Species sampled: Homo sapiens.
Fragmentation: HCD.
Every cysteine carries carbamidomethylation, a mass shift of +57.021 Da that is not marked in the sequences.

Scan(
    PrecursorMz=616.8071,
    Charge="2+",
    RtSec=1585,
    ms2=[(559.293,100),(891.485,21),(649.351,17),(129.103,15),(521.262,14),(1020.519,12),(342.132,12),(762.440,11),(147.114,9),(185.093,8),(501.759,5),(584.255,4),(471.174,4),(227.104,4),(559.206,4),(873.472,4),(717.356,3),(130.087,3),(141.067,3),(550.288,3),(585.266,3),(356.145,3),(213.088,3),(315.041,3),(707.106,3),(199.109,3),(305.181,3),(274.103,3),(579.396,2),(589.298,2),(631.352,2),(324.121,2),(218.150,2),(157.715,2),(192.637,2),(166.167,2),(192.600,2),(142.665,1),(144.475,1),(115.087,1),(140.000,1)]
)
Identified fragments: 129.10 (y1-H2O), 130.09 (y1-NH3), 147.11 (y1), 185.09 (a2), 199.11 (int(PE-CO)), 213.09 (b2), 218.15 (y2), 227.10 (int(PE)), 305.18 (y3), 324.12 (b3-H2O), 342.13 (b3), 356.15 (int(PEE)), 471.17 (b4), 501.76 (y9-H2O 2+), 521.26 (y5), 550.29 (y10-H2O 2+), 559.29 (y10 2+), 584.26 (b5), 631.35 (y6-H2O), 649.35 (y6), 762.44 (y7), 873.47 (y8-H2O), 891.49 (y8), 1020.52 (y9)
Leading candidate: DPEELKSESAK - 99%
Modified residues: none | Elemental formula: C51H85N13O22 | Monoisotopic mass: 1231.5932 Da | Mass error: +5.2 ppm | Matched intensity: 87% | Cleavages seen: 9 of 10 | Protein: Protein PBDC1 (PBDC1, Q9BVG4) | Organism: Homo sapiens | Neutral mass: 1231.600 Da